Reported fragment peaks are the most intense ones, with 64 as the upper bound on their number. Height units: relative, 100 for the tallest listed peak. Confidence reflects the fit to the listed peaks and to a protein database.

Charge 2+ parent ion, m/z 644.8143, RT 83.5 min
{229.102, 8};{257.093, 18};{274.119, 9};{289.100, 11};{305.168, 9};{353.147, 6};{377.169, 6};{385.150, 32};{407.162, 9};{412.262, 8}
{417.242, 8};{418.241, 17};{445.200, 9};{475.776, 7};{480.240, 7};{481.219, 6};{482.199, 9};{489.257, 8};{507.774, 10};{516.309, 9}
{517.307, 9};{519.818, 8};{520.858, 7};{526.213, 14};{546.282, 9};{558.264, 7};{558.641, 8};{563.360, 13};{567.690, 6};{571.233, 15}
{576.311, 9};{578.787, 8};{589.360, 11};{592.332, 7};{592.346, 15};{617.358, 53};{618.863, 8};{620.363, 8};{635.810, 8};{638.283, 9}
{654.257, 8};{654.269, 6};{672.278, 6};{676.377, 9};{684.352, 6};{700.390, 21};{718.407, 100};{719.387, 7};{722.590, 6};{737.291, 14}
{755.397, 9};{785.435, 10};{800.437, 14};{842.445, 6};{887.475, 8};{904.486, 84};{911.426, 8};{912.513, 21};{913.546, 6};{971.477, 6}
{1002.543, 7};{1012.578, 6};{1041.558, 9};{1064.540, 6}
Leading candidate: C(pyrocam)LQWTTVIER
Confidence: medium
Assigned peaks: a2 (229.102), b2 (257.093), b3 (385.150), y3 (417.242), y8-H2O^2 (507.774), y4 (516.309), b4 (571.233), y5 (617.358), precursor-H2O^2 (635.810), b5-H2O (654.269), b5 (672.278), y6-H2O (700.390), y6 (718.407), y7-NH3 (887.475), y7 (904.486)

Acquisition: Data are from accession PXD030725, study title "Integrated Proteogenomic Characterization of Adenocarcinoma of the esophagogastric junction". Sample organism: Homo sapiens. Recorded for this sample: material: esophagogastric junction tissue. The digesting enzyme was trypsin. Tandem mass spectra were obtained on autoflex.